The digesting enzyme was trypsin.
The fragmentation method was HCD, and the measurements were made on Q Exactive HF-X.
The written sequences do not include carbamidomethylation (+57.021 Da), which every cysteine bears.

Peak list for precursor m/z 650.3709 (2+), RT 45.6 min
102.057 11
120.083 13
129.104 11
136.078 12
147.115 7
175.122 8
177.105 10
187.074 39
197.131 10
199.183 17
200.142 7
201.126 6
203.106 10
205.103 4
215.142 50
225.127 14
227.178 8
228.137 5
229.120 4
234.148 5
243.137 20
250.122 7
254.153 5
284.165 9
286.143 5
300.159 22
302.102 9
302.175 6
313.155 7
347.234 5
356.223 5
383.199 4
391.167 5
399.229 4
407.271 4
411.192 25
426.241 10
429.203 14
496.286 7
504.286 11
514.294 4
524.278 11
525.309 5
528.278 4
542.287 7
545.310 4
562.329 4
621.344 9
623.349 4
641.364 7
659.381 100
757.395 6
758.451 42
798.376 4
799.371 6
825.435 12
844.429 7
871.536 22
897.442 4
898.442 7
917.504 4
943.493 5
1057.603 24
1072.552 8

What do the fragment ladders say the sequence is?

At charge 2+, a precursor m/z of 650.3709 gives a neutral mass of 1298.727 Da.

y series, read from the C-terminus, beginning at water plus a proton (19.018):
y1 147.115: +128.097 = K
y2 234.148: +87.033 = S
y3 347.234: +113.086 = L/I
y? 562.329: +215.095 = a gap that may be N + T, or Q + S (this step gives no order)
y? 659.381: +97.052 = P
y? 758.451: +99.070 = V
y? 871.536: +113.085 = L/I
y? 1057.603: +186.067 = a gap that may be W, or A + D, or E + G (this step gives no order)
Delta (MH+ - last y): 242.13 = a gap that may be E + L/I, or K + N (this step gives no order)

b ladder as read from the N-terminus, with a proton (1.007) as the base:
b2 243.137: +242.130 = a gap that may be E + L/I, or K + N (this step gives no order)
b3 300.159: +57.022 = G
b4 429.203: +129.044 = E
b5 542.287: +113.084 = L/I

Combined: (242.130 Da)GELVP(215.095 Da)LSK. These steps give only the mass of each gap. I and L are not distinguished.

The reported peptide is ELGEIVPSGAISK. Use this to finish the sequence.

The gap of 242.130 is EL, calculated 242.127.
The gap of 215.095 is SGA, calculated 215.091.
Calculated mass 1298.708 Da; observed 1298.727 Da.

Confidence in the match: 99%
Fragment matches: 659.381 y7; 215.142 a2; 758.451 y8; 187.074 internal-GE; 411.192 b4-H2O; 1057.603 y11; 300.159 b3; 871.536 y9; 243.137 b2; 429.203 b4; 225.127 b2-H2O; 102.057 a1; 129.104 y1-H2O; 524.278 b5-H2O; 197.131 internal-VP; 426.241 internal-PSGAI; 284.165 internal-VPS; 147.115 y1; 641.364 parent-H2O++; 313.155 internal-PSGA; 542.287 b5; 201.126 internal-IS; 234.148 y2; 347.234 y3; 399.229 internal-GEIV; 514.294 a5; 623.349 b6-H2O; 562.329 y6